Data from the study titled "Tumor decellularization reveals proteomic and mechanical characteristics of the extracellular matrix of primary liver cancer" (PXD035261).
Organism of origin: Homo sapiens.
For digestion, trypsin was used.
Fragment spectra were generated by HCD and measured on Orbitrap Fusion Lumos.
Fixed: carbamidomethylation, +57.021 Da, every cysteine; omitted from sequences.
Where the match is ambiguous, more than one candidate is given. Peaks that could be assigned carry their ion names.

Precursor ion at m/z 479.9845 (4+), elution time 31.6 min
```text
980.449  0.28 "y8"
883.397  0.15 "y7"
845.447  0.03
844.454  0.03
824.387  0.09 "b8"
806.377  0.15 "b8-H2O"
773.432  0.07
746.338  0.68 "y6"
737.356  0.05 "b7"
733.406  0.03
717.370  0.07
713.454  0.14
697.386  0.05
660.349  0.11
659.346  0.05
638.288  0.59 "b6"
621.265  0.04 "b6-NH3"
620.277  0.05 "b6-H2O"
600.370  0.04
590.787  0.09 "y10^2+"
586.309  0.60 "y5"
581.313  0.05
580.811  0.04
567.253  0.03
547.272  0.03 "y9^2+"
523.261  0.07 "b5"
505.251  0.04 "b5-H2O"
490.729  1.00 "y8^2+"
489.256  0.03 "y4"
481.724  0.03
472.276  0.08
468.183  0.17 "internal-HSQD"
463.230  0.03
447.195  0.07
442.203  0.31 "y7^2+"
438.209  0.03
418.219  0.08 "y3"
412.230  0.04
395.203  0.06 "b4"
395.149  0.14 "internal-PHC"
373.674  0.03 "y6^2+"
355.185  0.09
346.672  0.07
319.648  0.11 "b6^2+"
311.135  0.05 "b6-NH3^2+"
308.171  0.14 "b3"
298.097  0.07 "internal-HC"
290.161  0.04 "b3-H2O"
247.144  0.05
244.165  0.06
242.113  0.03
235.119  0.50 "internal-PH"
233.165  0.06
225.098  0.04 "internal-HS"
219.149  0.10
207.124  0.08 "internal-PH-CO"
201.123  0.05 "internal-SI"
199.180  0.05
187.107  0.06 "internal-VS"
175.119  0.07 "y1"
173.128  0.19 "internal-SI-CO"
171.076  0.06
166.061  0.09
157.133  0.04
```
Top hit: AVHSQDVSIPHCPAGWR, 99%
Monoisotopic mass: 1915.9111 Da | Precursor error: -1.2 ppm | Share of listed intensity explained: 78% | Cleavages seen: 13 of 16 | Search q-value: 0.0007 | Protein match: Collagen alpha-2(IV) chain (COL4A2, P08572) | Location: 1601-1617 | Precursor neutral mass: 1915.909 Da | Termini: one end was not made by the enzyme | Stretches of unproven order: A1-H3, G15-W16